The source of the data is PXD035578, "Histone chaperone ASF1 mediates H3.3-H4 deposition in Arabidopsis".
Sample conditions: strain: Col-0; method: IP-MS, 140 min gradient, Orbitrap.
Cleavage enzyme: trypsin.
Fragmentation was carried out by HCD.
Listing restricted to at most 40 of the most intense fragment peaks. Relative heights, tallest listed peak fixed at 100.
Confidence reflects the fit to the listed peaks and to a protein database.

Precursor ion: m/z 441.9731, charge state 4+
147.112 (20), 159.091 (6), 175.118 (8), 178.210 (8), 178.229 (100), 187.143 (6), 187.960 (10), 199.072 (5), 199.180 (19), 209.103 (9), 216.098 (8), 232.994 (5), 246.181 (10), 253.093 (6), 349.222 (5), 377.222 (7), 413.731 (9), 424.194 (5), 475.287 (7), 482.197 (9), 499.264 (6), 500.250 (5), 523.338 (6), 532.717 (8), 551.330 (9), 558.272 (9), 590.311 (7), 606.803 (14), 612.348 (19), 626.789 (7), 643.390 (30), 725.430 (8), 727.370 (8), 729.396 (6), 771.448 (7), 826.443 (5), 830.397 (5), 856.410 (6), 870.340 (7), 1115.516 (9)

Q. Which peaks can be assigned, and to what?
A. 147.112 -> y1+, 199.180 -> a2+, 246.181 -> y2+, 1115.516 -> y9+, 482.197 -> int(HDTQ), 727.370 -> y6+, 626.789 -> y10++, 475.287 -> y4+, 590.311 -> y5+, 856.410 -> y7+, 424.194 -> int(TNAH)

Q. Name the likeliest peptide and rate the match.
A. LLTNAHC(+57.02)VEHDTQVK (confidence 99%)

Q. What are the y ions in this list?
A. y1, y2, y4, y5, y6, y7, y9 and y10.

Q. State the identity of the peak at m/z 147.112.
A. What appears at m/z 147.112 is y1+, namely the last residue (K), charge 1+.

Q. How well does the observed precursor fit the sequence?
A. Taking 441.9729 as the calculated m/z, the error equals +0.5 ppm.

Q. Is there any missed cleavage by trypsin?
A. Count: 0.